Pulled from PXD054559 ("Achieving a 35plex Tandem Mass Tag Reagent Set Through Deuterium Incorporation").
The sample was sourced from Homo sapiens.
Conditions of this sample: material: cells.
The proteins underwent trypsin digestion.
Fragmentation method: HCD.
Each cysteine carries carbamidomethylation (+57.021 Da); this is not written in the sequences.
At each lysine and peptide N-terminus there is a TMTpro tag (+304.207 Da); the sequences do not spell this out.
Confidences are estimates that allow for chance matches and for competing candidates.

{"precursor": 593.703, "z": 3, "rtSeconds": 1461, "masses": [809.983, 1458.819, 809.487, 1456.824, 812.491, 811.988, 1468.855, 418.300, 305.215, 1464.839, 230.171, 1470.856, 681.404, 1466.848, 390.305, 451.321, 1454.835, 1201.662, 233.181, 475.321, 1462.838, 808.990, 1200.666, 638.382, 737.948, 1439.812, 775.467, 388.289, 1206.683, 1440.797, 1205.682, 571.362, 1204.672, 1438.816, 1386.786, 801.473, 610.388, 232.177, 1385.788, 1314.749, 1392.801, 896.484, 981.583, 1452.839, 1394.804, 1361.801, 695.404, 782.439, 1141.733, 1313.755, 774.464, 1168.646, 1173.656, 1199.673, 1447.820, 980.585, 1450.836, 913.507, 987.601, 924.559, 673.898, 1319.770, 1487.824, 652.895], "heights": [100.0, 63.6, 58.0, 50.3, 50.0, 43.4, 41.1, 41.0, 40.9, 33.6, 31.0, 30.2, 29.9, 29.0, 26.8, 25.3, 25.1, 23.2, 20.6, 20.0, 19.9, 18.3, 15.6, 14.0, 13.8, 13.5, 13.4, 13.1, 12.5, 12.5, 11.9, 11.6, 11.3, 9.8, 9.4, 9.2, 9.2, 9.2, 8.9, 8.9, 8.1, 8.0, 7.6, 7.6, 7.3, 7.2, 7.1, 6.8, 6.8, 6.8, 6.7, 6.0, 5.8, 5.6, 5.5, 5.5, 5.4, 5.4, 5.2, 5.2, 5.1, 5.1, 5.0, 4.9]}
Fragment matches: {"451.321": "y1+", "1141.733": "y5+", "571.362": "y5++", "652.895": "y6++", "1361.801": "y7+", "681.404": "y7++", "418.300": "b1+", "475.321": "b2+", "638.382": "b3+", "695.404": "b4+", "782.439": "b5+", "896.484": "b6+", "390.305": "a1+", "610.388": "a3+", "305.215": "whole tag"}
Candidates:
  IGYGSNKK (very strong)
Formula: C62[13C]21H138N14[15N]6O21 | Share of listed intensity explained: 22% | Cleavages seen: 7 of 7 | From protein: Large ribosomal subunit protein eL32 (RPL32, P62910)